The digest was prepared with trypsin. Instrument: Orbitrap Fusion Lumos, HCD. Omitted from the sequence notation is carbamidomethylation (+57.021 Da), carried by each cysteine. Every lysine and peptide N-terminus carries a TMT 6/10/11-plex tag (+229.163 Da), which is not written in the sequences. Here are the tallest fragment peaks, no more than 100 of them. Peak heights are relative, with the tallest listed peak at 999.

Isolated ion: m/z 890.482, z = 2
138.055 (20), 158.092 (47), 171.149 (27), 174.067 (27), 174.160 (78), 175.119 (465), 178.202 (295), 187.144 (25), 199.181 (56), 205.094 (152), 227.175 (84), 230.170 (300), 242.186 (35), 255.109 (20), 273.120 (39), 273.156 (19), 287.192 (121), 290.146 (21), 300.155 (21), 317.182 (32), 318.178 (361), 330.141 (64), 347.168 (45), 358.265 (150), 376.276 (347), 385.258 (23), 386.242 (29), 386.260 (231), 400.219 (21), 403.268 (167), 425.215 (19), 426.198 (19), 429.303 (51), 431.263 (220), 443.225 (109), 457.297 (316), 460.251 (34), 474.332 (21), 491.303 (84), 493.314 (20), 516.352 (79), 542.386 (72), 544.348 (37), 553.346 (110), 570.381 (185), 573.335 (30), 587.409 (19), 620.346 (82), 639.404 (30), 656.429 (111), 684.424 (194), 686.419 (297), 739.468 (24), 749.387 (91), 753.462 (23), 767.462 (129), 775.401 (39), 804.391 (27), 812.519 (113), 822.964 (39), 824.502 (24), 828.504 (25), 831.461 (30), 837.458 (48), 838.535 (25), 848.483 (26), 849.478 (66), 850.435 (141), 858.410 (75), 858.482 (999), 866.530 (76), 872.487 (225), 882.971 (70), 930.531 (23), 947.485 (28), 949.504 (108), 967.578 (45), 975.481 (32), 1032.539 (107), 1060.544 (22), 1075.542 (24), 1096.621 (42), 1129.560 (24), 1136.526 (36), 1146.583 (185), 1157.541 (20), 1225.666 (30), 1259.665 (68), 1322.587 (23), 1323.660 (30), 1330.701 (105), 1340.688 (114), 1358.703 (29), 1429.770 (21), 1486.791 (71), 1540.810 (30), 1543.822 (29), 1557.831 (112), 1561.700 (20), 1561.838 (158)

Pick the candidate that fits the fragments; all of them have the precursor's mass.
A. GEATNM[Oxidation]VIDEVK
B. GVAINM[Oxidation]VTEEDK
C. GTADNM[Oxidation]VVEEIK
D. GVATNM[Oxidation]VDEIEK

The answer is B, GVAINM[Oxidation]VTEEDK.

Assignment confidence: 99%
Ion assignments:
230.170  whole tag
287.192  b1
358.265  a2
376.276  y1
386.260  b2
429.303  a3
457.297  b3
491.303  y2
542.386  a4
570.381  b4
620.346  y3
656.429  a5
684.424  b5
749.387  y4
767.462  b6-CH4SO
831.461  b6
850.435  y5
858.482  parent-CH4SO++
866.530  b7-CH4SO
930.531  b7
949.504  y6
967.578  b8-CH4SO
1032.539  y7-CH4SO
1096.621  b9-CH4SO
1146.583  y8-CH4SO
1225.666  b10-CH4SO
1259.665  y9-CH4SO
1323.660  y9
1330.701  y10-CH4SO
1340.688  b11-CH4SO
1429.770  y11-CH4SO